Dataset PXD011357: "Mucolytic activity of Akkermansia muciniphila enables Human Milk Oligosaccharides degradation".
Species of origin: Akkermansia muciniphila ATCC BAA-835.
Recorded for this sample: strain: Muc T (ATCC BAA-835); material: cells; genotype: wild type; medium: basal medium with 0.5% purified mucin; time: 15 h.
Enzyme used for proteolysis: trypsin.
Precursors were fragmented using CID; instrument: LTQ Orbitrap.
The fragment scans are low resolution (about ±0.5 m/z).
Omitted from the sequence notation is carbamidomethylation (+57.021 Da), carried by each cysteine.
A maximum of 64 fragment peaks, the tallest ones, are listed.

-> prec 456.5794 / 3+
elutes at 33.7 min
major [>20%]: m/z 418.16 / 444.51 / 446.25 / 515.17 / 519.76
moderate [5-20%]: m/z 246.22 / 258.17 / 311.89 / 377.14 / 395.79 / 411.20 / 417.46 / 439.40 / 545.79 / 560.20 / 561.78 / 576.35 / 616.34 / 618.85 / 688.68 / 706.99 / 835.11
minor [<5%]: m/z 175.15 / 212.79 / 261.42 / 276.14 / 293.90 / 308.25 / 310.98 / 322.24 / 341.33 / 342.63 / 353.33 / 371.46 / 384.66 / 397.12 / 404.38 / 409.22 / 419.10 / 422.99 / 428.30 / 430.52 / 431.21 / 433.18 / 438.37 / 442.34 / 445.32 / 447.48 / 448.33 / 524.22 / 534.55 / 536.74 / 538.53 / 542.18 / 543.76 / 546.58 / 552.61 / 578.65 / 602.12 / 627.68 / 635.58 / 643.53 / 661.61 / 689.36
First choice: ESLFTFKPGDVK
Confidence: 0.99
Chemical formula: C64H98N14O19 | Calculated mass: 1366.7133 Da | Precursor error: +2.3 ppm | Explained intensity: 57% | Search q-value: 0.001 | Protein: Cell division protein FtsA (Amuc_1101, B2UR42)
Interpreted peaks: 246.22: y2, 258.17: y5 2+ or y7-H2O 3+, 395.79: y7 2+, 418.16: y4, 419.10: y4 13C, 446.25: y8 2+, 515.17: y5, 519.76: y9 2+, 560.20: b5-H2O, 576.35: y10 2+